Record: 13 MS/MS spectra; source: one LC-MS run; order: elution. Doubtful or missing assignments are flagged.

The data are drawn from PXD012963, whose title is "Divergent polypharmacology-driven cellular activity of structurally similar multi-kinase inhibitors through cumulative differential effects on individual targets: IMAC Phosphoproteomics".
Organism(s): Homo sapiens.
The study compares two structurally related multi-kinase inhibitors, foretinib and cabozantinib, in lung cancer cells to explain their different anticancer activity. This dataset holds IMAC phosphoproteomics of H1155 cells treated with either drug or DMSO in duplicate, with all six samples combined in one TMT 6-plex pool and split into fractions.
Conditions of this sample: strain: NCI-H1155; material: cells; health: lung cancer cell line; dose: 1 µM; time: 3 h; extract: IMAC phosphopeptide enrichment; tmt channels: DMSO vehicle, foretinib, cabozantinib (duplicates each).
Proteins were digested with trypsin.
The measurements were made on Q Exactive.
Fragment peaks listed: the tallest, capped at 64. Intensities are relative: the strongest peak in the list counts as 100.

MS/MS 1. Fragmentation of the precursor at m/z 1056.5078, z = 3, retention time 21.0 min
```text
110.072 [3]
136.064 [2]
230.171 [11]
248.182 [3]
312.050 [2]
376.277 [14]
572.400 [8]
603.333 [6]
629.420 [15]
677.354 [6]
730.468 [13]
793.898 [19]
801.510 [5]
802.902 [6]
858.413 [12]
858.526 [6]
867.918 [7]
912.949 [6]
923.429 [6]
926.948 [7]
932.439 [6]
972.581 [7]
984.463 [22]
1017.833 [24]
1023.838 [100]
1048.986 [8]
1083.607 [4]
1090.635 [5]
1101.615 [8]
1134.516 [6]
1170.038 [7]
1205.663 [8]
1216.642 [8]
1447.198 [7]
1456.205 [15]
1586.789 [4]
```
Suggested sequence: (+229.16)-TK(+229.16)FAS(+79.97)DDEHDEHDENGATGPVK(+229.16) picked at isotope +1
ID confidence: 55%
Also possible: (+229.16)-T(+79.97)K(+229.16)FASDDEHDEHDENGATGPVK(+229.16) picked at isotope +1, 45%
These differ only in where the modification sits.
Source protein: Lupus La protein (SSB, P05455)
Protein positions: 362-383
Observed mass: 3166.502 Da (M+1 peak)
Assigned peaks (first sequence): 110.07 = immonium H | 230.17 = cleaved tag | 376.28 = y1 | 572.40 = y3 | 603.33 = b7-H3PO4^2+ | 629.42 = y4 | 677.35 = y11^2+ | 730.47 = y5 | 793.90 = b10-H3PO4^2+ | 801.51 = y6 | 858.41 = b11-H3PO4^2+ | 858.53 = y7 | 867.92 = y14^2+ | 923.43 = y15-H2O^2+ | 926.95 = b12-H3PO4^2+ | 932.44 = y15^2+ | 984.46 = b13-H3PO4^2+ | 1048.99 = b14-H3PO4^2+ | 1083.61 = y9-H2O | 1090.64 = b6-H3PO4 | 1101.62 = y9 | 1134.52 = b16-H3PO4^2+ | 1170.04 = b17-H3PO4^2+ | 1205.66 = b7-H3PO4 | 1216.64 = y10 | 1586.79 = b10-H3PO4

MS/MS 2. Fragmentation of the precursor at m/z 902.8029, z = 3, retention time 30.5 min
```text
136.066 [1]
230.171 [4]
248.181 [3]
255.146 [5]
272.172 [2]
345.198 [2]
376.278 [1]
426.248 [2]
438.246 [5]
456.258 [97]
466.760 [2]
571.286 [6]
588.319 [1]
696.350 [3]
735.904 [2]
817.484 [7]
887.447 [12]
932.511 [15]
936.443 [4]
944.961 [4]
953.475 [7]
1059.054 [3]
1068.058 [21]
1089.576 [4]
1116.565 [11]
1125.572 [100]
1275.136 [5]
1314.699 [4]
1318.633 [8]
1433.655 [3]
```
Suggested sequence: (+229.16)-DK(+229.16)DDLGPDRFSTLTDDPSPR picked at isotope +1
ID confidence: 90%
Also possible: -
Calculated monoisotopic mass: 2704.3710 Da
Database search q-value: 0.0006
Source protein: GTPase-activating protein and VPS9 domain-containing protein 1 (GAPVD1, Q14C86)
Protein positions: 1002-1021
Observed mass: 2705.387 Da (M+1 peak)
Assigned peaks: 230.17 = cleaved tag | 255.15 = y2-NH3 | 272.17 = y2 | 345.20 = b1 | 438.25 = y4-H2O | 456.26 = y4 | 466.76 = b4^2+ | 571.29 = y5 | 588.32 = internal K(+229.16)DD | 696.35 = y12^2+ | 735.90 = b9^2+ | 817.48 = b3 | 887.45 = y16^2+ | 932.51 = b4 | 936.44 = y17-NH3^2+ | 944.96 = y17^2+ | 1059.05 = b15-H2O^2+ | 1068.06 = b15^2+ | 1116.57 = b16-H2O^2+ | 1125.57 = b16^2+ | 1314.70 = b8

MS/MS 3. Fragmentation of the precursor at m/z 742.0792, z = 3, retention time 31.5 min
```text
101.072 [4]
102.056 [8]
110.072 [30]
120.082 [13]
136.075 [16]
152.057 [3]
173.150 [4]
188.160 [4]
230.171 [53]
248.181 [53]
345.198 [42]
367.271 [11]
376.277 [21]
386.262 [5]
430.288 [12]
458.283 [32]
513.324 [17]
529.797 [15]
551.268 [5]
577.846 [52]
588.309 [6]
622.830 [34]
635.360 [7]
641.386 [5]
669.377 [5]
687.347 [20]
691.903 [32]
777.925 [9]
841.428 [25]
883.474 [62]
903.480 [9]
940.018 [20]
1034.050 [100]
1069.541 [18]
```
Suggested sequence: (+229.16)-DLPNGDIDEYEK(+229.16)K(+229.16) picked at isotope +1
ID confidence: 99%
Also possible: -
Calculated monoisotopic mass: 2222.2039 Da
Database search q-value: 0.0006
Source protein: ATP-dependent RNA helicase DDX50 (DDX50, Q9BQ39)
Protein positions: 95-107
Observed mass: 2223.216 Da (M+1 peak)
Assigned peaks: 102.06 = immonium E | 136.08 = immonium Y | 230.17 = cleaved tag | 345.20 = b1 | 367.27 = y2^2+ | 376.28 = y1 | 430.29 = a2 | 458.28 = b2 | 513.32 = y4^2+ | 577.85 = y5^2+ | 635.36 = y6^2+ | 641.39 = a4 | 669.38 = b4 | 691.90 = y7^2+ | 777.93 = y9^2+ | 841.43 = b6 | 883.47 = y11^2+ | 940.02 = y12^2+ | 1069.54 = b8

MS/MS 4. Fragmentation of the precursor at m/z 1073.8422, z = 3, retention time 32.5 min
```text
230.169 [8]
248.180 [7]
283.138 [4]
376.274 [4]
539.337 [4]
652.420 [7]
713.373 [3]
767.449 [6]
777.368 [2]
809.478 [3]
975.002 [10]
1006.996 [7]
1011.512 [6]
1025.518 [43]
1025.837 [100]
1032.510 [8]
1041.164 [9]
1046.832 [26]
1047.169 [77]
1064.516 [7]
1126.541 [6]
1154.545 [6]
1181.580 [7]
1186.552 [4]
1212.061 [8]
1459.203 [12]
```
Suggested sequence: (+229.16)-ERM(+15.99)DEEQK(+229.16)LY(+79.97)TDDEDDIYK(+229.16) picked at isotope +1
ID confidence: 45%
Also possible: (+229.16)-ERM(+15.99)DEEQK(+229.16)LYT(+79.97)DDEDDIYK(+229.16) picked at isotope +1, 45%
These differ only in where the modification sits.
Source protein: Secretogranin-2 (SCG2, P13521)
Protein positions: 217-235
Observed mass: 3218.505 Da (M+1 peak)
Assigned peaks (first sequence): 230.17 = cleaved tag | 376.27 = y1 | 539.34 = y2 | 652.42 = y3 | 713.37 = b4-CH4SO | 767.45 = y4 | 777.37 = b4 | 1011.51 = y6 | 1126.54 = y7

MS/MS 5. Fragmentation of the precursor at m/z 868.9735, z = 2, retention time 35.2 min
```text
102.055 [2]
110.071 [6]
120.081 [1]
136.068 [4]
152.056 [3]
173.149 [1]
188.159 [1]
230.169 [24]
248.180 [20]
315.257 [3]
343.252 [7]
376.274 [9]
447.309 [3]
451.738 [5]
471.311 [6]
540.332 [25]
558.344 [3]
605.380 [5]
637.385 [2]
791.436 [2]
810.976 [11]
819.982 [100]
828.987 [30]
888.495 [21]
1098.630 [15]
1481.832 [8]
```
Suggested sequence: (+229.16)-LQS(+79.97)PLPGESAAK(+229.16) picked at isotope +1
ID confidence: 99%
Also possible: -
Calculated monoisotopic mass: 1734.9323 Da
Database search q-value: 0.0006
Source protein: DNA-binding protein RFX7 (RFX7, Q2KHR2)
Protein positions: 320-331
Observed mass: 1735.932 Da (M+1 peak)
Assigned peaks: 102.06 = immonium E | 230.17 = cleaved tag | 315.26 = a1 | 343.25 = b1 | 376.27 = y1 | 447.31 = y2 | 471.31 = b2 | 540.33 = b3-H3PO4 | 605.38 = y4 | 637.39 = b4-H3PO4 | 791.44 = y6 | 888.50 = y7 | 1098.63 = y9

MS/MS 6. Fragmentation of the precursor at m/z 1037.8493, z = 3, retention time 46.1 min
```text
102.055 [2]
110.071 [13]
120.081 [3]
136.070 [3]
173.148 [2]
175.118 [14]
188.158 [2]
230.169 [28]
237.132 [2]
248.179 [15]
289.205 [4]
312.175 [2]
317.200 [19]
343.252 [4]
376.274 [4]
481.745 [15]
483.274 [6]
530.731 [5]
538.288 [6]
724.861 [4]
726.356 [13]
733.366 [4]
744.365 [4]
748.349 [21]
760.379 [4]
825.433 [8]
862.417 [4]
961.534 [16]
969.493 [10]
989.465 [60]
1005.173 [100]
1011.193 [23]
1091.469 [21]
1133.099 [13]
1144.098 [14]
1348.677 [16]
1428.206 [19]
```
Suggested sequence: (+229.16)-SPS(+79.97)AGDVHILTGFAK(+229.16)PMDIYC(+57.02)HR picked at isotope +1
ID confidence: 95%
Also possible: -
Calculated monoisotopic mass: 3109.5284 Da
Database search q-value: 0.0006
Source protein: Phosphatidylinositide phosphatase SAC2 (INPP5F, Q9Y2H2)
Protein positions: 940-962
Observed mass: 3110.526 Da (M+1 peak)
Assigned peaks: 110.07 = immonium H | 120.08 = immonium F | 175.12 = y1 | 230.17 = cleaved tag | 237.13 = internal VH | 289.21 = a1 | 312.18 = y2 | 317.20 = b1 | 481.75 = b8-H3PO4^2+ | 483.27 = b3-H3PO4 | 530.73 = b8^2+ | 538.29 = b9-H3PO4^2+ | 724.86 = y9^2+ | 726.36 = b6-H3PO4 | 748.35 = y5 | 760.38 = y10^2+ | 825.43 = b7-H3PO4 | 862.42 = y12^2+ | 961.53 = b15-H3PO4^2+ | 969.49 = y14^2+ | 1091.47 = y8 | 1133.10 = b18-H3PO4^2+ | 1144.10 = y17^2+ | 1348.68 = y22-H3PO4^2+

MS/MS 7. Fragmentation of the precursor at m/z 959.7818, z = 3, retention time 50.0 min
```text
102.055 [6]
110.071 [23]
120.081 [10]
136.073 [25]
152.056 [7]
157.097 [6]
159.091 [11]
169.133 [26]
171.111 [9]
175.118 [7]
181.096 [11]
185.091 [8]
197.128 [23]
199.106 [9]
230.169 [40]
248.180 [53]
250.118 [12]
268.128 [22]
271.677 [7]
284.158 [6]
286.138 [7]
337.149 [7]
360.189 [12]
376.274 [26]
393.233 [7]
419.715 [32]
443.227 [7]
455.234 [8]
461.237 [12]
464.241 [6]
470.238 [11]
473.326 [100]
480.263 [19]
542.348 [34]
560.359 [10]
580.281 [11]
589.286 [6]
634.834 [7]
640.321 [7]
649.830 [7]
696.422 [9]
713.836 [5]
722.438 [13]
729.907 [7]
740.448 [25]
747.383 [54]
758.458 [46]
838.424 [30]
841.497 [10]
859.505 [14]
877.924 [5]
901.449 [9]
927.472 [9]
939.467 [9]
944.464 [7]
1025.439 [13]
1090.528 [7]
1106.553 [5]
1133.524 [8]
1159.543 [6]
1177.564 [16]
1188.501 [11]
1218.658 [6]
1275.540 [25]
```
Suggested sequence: (+229.16)-YSPTS(+79.97)PTYSPTSPVYTPTS(+79.97)PK(+229.16) picked at isotope +1
ID confidence: 70%
Also possible: (+229.16)-YSPT(+79.97)SPTYSPTSPVYTPTS(+79.97)PK(+229.16) picked at isotope +1, 10%
These differ only in where the modification sits.
Observed mass: 2876.324 Da (M+1 peak)
Assigned peaks (first sequence): 136.07 = immonium Y | 157.10 = internal SP-CO | 169.13 = internal PV-CO | 171.11 = internal PT-CO | 181.10 = internal PT-H2O | 185.09 = internal SP | 197.13 = internal PV | 199.11 = internal PT | 230.17 = cleaved tag | 268.13 = internal SPT-H2O | 271.68 = y3-H3PO4^2+ | 284.16 = internal SPV | 286.14 = internal SPT | 360.19 = internal PVY | 376.27 = y1 | 393.23 = b1 | 419.72 = y5^2+ | 461.24 = y6-H2O^2+ | 470.24 = y6^2+ | 473.33 = y2 | 480.26 = b2 | 542.35 = y3-H3PO4 | 640.32 = y3 | 649.83 = y9^2+ | 740.45 = y5-H3PO4 | 747.38 = b5-H3PO4 | 838.42 = y5 | 841.50 = y6-H3PO4 | 939.47 = y6 | 1188.50 = b8-H2O | 1275.54 = b9-H2O

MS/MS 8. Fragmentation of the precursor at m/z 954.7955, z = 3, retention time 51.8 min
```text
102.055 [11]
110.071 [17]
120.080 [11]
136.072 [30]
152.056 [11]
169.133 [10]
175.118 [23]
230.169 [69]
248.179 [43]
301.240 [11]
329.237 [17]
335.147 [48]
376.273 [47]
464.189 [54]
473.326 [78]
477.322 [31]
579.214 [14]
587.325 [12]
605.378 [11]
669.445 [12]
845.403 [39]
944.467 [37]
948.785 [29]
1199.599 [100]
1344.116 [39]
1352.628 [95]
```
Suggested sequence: (+229.16)-VEEEEVLNQVEQLRVEEDEC(+57.02)R picked at isotope +2
ID confidence: 35%
Also possible: (+229.16)-VEEEEVLN(+0.98)QVEQLRVEEDEC(+57.02)R picked at isotope +1, 25%; (+229.16)-VEEEEVLNQVEQ(+0.98)LRVEEDEC(+57.02)R picked at isotope +1, 15%; (+229.16)-VEEEEVLNQ(+0.98)VEQLRVEEDEC(+57.02)R picked at isotope +1, 15%
Either deamidation, or the instrument picked a heavier isotope.
Source protein: Telomerase-binding protein EST1A (SMG6, Q86US8)
Protein positions: 163-183
Observed mass: 2861.365 Da (M+2 peak)
Assigned peaks (first sequence): 102.06 = immonium E | 175.12 = y1 | 230.17 = cleaved tag | 301.24 = a1 | 329.24 = b1 | 335.15 = y2 | 464.19 = y3 | 579.21 = y4 | 587.33 = b3 | 845.40 = b5 | 944.47 = b6

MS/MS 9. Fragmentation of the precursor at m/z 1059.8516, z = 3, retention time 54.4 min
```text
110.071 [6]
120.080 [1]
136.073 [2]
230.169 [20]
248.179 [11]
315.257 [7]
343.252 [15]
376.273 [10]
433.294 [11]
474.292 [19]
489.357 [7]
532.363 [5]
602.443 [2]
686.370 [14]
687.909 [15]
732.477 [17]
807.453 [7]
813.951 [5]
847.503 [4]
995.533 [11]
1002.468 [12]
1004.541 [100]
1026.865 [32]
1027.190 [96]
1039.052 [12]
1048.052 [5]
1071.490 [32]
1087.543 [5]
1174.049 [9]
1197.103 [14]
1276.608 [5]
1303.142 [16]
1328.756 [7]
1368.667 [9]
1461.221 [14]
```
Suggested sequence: (+229.16)-IMPDSNDS(+79.97)PPAEREPGEVVDSLVGK(+229.16) picked at isotope +1
ID confidence: 99%
Also possible: -
Calculated monoisotopic mass: 3175.5514 Da
Source protein: Spindlin-1 (SPIN1, Q9Y657)
Protein positions: 192-216
Observed mass: 3176.533 Da (M+1 peak)
Assigned peaks: 230.17 = cleaved tag | 315.26 = a1 | 343.25 = b1 | 376.27 = y1 | 433.29 = y2 | 474.29 = b2 | 532.36 = y3 | 686.37 = b4 | 732.48 = y5 | 807.45 = y13^2+ | 847.50 = y6 | 995.53 = y17-H2O^2+ | 1002.47 = b7 | 1004.54 = y17^2+ | 1026.87 = prec-H3PO4^3+ | 1027.19 = prec-H3PO4^3+ 13C | 1039.05 = y18-H3PO4^2+ | 1071.49 = b8-H3PO4 | 1174.05 = b20-H3PO4^2+ | 1197.10 = y21-H3PO4^2+ | 1303.14 = y23-H3PO4^2+ | 1328.76 = y11 | 1368.67 = y24-H3PO4^2+

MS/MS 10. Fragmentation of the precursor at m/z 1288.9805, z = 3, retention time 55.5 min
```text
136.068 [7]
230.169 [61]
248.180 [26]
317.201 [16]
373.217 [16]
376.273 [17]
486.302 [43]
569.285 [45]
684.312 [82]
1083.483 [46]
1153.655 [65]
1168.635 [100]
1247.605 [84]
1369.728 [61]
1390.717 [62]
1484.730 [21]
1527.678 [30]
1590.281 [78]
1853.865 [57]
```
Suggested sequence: (+229.16)-SHDDGNIDLESDSFLK(+229.16)FDSEPSAVALELPTR picked at isotope +2
ID confidence: 90%
Also possible: -
Calculated monoisotopic mass: 3861.9314 Da
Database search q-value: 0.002
Source protein: Protein SON (SON, P18583)
Protein positions: 142-172
Observed mass: 3863.920 Da (M+2 peak)
Assigned peaks: 230.17 = cleaved tag | 317.20 = b1 | 373.22 = y3 | 486.30 = y4 | 569.29 = b3 | 684.31 = b4 | 1083.48 = b8 | 1153.66 = y11 | 1168.64 = y19^2+ | 1247.61 = b18^2+ | 1369.73 = y13 | 1390.72 = y23^2+ | 1527.68 = b12

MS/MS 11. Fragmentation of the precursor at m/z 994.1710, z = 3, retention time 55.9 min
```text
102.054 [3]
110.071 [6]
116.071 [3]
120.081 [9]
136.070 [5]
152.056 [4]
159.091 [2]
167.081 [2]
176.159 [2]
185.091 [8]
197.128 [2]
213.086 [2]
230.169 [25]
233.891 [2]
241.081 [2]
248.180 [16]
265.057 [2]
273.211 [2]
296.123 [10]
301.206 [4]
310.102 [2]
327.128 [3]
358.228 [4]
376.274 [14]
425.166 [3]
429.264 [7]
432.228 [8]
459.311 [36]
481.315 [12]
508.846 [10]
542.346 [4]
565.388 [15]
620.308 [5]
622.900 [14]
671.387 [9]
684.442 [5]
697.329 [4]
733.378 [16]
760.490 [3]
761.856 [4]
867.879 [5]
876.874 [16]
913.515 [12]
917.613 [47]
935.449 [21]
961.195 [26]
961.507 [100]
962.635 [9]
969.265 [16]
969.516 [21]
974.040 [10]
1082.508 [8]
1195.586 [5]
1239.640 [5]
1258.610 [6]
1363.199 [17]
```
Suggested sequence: (+229.16)-SDTSISDFLS(+79.97)EEDDIVPSK(+229.16)K(+229.16) picked at isotope +1
ID confidence: 99%
Also possible: -
Calculated monoisotopic mass: 2978.4982 Da
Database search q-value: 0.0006
Source protein: C2 domain-containing protein 3 (C2CD3, Q4AC94)
Protein positions: 457-476
Observed mass: 2979.491 Da (M+1 peak)
Assigned peaks: 102.05 = immonium E | 120.08 = immonium F | 230.17 = cleaved tag | 376.27 = y1 | 432.23 = b2 | 459.31 = y4^2+ | 508.85 = y5^2+ | 542.35 = internal PSK(+229.16) | 565.39 = y6^2+ | 620.31 = b4 | 622.90 = y7^2+ | 917.61 = y4 | 935.45 = b7 | 974.04 = y13-H3PO4^2+ | 1082.51 = b8

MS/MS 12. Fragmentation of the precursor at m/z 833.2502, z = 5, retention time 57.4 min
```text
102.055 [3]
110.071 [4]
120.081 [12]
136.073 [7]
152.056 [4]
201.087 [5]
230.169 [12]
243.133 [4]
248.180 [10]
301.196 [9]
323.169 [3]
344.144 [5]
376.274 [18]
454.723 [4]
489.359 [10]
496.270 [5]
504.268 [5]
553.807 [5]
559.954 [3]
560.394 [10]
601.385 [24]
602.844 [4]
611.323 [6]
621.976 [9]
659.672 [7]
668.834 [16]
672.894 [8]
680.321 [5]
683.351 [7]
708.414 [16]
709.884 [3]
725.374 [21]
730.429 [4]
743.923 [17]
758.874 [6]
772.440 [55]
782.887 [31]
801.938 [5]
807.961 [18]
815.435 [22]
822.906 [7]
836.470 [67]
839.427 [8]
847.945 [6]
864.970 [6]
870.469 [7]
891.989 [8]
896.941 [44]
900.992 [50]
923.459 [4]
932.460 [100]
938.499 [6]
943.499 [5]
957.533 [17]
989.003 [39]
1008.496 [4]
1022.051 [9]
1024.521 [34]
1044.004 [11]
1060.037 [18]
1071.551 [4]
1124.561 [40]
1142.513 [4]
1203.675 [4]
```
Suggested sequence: (+229.16)-SEDSTK(+229.16)DDIDLDALAAEIEGAGAAK(+229.16)EQEPQK(+229.16) picked at isotope +1
ID confidence: 99%
Also possible: -
Calculated monoisotopic mass: 4160.1784 Da
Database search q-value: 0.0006
Source protein: Eukaryotic translation initiation factor 5B (EIF5B, O60841)
Protein positions: 9-39
Observed mass: 4161.215 Da (M+1 peak)
Assigned peaks: 102.06 = immonium E | 201.09 = internal AE | 230.17 = cleaved tag | 243.13 = internal EI | 301.20 = y3^2+ | 344.14 = internal DDI | 376.27 = y1 | 553.81 = b6^2+ | 601.39 = y3 | 611.32 = b7^2+ | 668.83 = b8^2+ | 672.89 = y7^2+ | 708.41 = y8^2+ | 725.37 = b9^2+ | 730.43 = y4 | 772.44 = y10^2+ | 782.89 = b10^2+ | 807.96 = y11^2+ | 836.47 = y12^2+ | 839.43 = b11^2+ | 891.99 = y13-H2O^2+ | 896.94 = b12^2+ | 900.99 = y13^2+ | 923.46 = b13-H2O^2+ | 932.46 = b13^2+ | 957.53 = y14^2+ | 989.00 = b14^2+ | 1022.05 = y15^2+ | 1024.52 = b15^2+ | 1060.04 = b16^2+ | 1124.56 = b17^2+

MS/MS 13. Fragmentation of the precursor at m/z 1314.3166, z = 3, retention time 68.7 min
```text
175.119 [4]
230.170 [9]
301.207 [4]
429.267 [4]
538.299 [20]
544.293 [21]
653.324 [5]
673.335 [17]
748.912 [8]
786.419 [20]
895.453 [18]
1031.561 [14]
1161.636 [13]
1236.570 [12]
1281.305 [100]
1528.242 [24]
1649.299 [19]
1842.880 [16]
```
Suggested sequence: (+229.16)-AQDEIPALSVSRPQTGLS(+79.97)FLGPEPEDLEDLYSR picked at isotope +2
ID confidence: 60%
Also possible: (+229.16)-AQDEIPALSVSRPQT(+79.97)GLSFLGPEPEDLEDLYSR picked at isotope +2, 10%; (+229.16)-AQDEIPALS(+79.97)VSRPQTGLSFLGPEPEDLEDLYSR picked at isotope +2, 10%; (+229.16)-AQDEIPALSVS(+79.97)RPQTGLSFLGPEPEDLEDLYSR picked at isotope +2, 10%
These differ only in where the modification sits.
Source protein: 26S proteasome regulatory subunit 6B (PSMC4, P43686)
Protein positions: 11-43
Observed mass: 3939.928 Da (M+2 peak)
Assigned peaks (first sequence): 175.12 = y1 | 230.17 = cleaved tag | 301.21 = b1 | 429.27 = b2 | 538.30 = y4 | 544.29 = b3 | 653.32 = y5 | 673.34 = b4 | 748.91 = b12^2+ | 786.42 = b5 | 895.45 = y7 | 1031.56 = b18-H3PO4^2+ | 1161.64 = b20-H3PO4^2+ | 1236.57 = y10